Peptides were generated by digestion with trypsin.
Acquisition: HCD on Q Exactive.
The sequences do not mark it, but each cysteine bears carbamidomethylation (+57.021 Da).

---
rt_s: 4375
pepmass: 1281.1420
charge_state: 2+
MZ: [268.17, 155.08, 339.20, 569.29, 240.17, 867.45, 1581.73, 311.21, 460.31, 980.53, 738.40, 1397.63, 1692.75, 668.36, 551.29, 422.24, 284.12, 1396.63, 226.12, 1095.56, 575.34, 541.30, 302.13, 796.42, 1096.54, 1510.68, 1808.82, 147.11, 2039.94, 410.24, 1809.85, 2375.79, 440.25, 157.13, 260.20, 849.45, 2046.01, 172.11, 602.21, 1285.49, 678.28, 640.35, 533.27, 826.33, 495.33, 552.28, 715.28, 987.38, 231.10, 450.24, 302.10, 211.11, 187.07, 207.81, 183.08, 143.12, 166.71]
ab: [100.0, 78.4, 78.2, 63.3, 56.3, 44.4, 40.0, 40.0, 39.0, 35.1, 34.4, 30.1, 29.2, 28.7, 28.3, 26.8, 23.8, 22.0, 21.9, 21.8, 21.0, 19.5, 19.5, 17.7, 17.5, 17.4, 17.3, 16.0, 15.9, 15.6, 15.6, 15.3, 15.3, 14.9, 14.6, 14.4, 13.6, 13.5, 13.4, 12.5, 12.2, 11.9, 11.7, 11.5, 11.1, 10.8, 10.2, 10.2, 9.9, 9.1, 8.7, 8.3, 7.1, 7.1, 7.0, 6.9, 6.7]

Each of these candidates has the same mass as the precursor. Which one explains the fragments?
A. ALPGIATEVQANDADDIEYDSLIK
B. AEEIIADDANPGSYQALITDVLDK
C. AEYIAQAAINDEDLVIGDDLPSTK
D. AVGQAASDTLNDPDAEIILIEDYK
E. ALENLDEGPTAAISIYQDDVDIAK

A: ALPGIATEVQANDADDIEYDSLIK. A count of matched b and y ions gives 12 for A, 1 for B, 1 for C, 1 for D and 2 for E.

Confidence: 0.90
Peak labels: 147.11 y1 | 157.13 a2 | 260.20 y2 | 268.17 LPG internal | 284.12 ATE-H2O internal | 302.10 DAD internal | 302.13 ATE internal | 311.21 a4 | 339.20 b4 | 440.25 PGIAT internal | 460.31 y4 | 569.29 PGIATE internal | 575.34 y5 | 738.40 y6 | 867.45 y7 | 980.53 b10 | 1095.56 y9 | 1396.63 y12 | 1397.63 y12 13C | 1510.68 y13 | 1581.73 b16 | 1692.75 y15-NH3